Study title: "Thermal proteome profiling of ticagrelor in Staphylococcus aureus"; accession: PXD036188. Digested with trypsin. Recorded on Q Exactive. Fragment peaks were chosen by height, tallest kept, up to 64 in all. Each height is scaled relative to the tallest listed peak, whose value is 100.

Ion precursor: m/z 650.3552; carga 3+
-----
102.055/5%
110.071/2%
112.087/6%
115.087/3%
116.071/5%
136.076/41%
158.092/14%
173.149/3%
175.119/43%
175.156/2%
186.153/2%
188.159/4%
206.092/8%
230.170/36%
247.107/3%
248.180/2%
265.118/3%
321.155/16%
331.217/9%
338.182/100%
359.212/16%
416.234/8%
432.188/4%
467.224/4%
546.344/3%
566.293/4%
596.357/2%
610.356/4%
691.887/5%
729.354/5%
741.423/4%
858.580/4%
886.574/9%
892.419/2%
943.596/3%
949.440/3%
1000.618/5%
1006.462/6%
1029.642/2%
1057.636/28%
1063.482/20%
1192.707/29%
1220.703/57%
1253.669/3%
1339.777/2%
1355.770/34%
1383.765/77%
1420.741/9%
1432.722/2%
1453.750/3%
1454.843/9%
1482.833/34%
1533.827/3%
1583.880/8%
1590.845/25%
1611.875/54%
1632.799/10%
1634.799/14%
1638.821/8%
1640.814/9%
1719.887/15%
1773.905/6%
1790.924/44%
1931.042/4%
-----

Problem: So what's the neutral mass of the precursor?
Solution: That works out to 1948.044 Da: (m/z − 1.00728) × 3.

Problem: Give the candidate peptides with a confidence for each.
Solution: [TMT6plex]-EGLK[TMT6plex]GGGYYVEYR 0.99

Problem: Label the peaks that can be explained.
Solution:
102.055  imm(E)
112.087  imm(R-NH3)
136.076  imm(Y)
158.092  y1-NH3+
175.119  y1+
230.170  cleaved tag
321.155  y2-NH3+
331.217  a1+
338.182  y2+
359.212  b1+
416.234  b2+
467.224  y3+
566.293  y4+
729.354  y5+
858.580  a4+
886.574  b4+
892.419  y6+
943.596  b5+
949.440  y7+
1000.618  b6+
1006.462  y8+
1029.642  a7+
1057.636  b7+
1063.482  y9+
1192.707  a8+
1220.703  b8+
1355.770  a9+
1383.765  b9+
1420.741  y10+
1454.843  a10+
1482.833  b10+
1533.827  y11+
1583.880  a11+
1590.845  y12+
1611.875  b11+

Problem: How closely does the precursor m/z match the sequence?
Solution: With a calculated m/z of 650.3559, the error comes to -1.1 ppm.

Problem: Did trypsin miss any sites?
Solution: 1 altogether: after K4.